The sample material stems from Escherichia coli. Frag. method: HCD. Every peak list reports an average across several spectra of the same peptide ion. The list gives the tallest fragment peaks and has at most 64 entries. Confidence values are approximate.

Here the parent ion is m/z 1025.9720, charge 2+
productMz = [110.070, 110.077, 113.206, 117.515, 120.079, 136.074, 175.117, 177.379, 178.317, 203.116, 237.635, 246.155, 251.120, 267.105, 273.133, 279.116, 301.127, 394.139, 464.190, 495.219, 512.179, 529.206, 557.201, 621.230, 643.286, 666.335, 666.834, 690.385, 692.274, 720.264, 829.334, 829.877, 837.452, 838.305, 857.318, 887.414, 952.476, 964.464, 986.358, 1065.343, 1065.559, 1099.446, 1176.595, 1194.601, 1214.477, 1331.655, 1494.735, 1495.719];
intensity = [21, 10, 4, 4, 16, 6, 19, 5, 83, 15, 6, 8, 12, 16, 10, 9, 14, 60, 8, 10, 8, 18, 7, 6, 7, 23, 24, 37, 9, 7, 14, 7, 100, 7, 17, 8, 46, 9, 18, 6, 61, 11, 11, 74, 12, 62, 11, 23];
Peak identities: y1 +R (175.117) | y2 +A (246.155) | y6 (690.385) | y7 +F (837.452) | y8 +D (952.476) | y9 +I (1065.559) | y10 +E (1194.601) | y11 +H (1331.655) | y11++ (666.335) | y12 +Y (1494.735) | b2 +FM (279.116) | b3 +D (394.139) | b4 +Y (557.201) | b5 +Y (720.264) | b6 +H (857.318) | b7 +E (986.358) | b8 +I (1099.446) | b9 +D (1214.477) | y10-H2O (1176.595) | a2 (251.120) | a4 (529.206) | a5 (692.274) | a6 (829.334) | HE internal (267.105) | YH-CO internal (273.133) | YH internal (301.127) | YYH internal (464.190) | HEID internal (495.219) | imm H (110.070) | imm F (120.079) | imm Y (136.074) | y11++ M+1 (666.834)
First choice: FMDYYHEIDFPSLFAR
Posterior probability: 99%
Calculated mass: 2049.9295 Da
Matched intensity: 79%
Cleavages seen: 11 of 15
Order taken from the database: F1-M2, P11-F14